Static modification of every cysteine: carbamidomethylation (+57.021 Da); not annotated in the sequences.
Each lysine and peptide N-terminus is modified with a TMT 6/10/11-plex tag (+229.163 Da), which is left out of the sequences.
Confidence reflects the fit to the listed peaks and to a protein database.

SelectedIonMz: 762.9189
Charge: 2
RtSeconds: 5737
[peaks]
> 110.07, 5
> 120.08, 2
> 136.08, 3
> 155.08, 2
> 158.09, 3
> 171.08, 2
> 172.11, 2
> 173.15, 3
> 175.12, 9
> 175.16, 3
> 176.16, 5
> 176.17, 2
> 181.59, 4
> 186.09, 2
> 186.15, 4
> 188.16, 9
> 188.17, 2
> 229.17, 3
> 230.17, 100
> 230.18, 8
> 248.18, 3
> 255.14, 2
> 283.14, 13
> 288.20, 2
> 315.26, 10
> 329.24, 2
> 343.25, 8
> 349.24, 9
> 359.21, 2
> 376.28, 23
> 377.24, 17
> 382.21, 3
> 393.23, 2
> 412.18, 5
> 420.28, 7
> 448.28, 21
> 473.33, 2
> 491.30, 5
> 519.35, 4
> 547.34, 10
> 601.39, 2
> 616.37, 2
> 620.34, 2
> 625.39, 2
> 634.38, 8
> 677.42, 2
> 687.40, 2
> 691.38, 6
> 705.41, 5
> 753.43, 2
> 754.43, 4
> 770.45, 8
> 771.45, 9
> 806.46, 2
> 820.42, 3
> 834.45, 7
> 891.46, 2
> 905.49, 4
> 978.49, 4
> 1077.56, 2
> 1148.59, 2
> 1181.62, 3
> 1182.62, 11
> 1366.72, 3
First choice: FAVSAEAEDK (confident)
Formula: C62[13C]8H111N13[15N]2O22
Precursor mass error: -0.3 ppm
Intensity explained: 60%
Bonds covered: 9 of 9
Neutral mass: 1523.823 Da
Order not shown by the fragments: none
Explained peaks: 230.17 tag ion | 376.28 y1 | 448.28 b2 | 377.24 b1 | 547.34 b3 | 349.24 a1 | 634.38 b4 | 834.45 b6 | 420.28 a2 | 691.38 y4 | 491.30 y2 | 705.41 b5 | 978.49 y7 | 905.49 b7 | 519.35 a3 | 820.42 y5 | 620.34 y3 | 687.40 b5-H2O | 806.46 a6 | 891.46 y6 | 616.37 b4-H2O | 1148.59 y9 | 120.08 Imm-F | 1077.56 y8 | 677.42 a5

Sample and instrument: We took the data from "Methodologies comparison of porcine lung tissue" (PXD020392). The material is from Sus scrofa domesticus. Lung proteins extracted by boiling in SDS/NP-40 lysis buffer, BCA and in-gel quantitation, TMT 11-plex labelling, peptide fractionation, Orbitrap LC-MS with MS2, SPS-MS3 or RTS-MS3 acquisition. Digestion enzyme: trypsin. Measured on Orbitrap Fusion Lumos (HCD).